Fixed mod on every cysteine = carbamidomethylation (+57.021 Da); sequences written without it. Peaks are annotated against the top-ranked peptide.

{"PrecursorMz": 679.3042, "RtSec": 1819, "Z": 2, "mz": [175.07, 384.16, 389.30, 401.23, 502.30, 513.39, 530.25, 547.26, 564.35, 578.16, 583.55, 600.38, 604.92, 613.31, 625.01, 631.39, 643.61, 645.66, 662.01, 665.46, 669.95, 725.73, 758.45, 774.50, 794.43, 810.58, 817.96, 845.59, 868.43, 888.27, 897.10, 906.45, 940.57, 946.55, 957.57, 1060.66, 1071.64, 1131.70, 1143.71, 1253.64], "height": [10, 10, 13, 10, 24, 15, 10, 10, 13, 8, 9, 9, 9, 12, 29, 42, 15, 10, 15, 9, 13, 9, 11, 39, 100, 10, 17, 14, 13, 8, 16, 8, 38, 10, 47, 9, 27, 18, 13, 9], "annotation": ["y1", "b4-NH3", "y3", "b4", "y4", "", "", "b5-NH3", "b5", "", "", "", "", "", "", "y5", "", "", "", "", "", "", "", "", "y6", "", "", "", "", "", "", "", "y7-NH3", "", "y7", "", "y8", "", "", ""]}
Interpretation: DGNNYYEIVDR
Confidence in the match: 99%
Chemical formula: C58H84N16O22
Theoretical neutral mass: 1356.5946 Da
Precursor error: -0.6 ppm
Share of listed intensity explained: 48%
Backbone bonds with an ion: 7 of 10
Observed mass: 1356.594 Da
Order taken from the database: D1-N3, V9-D10

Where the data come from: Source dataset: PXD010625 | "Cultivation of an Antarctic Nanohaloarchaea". Experimental condition: run type: fraction series; organism: Candidatus Nanohaloarchaeum antarcticus with Halorubrum lacusprofundi (enrichment co-culture); material: cells (whole cell protein extract); extract: SDS-PAGE gel slice, in-gel trypsin digest; fraction: gel slice 175-315 kDa. Digestion was done with trypsin. Spectra from Orbitrap Fusion Lumos. The fragment scans are low resolution (about ±0.5 m/z).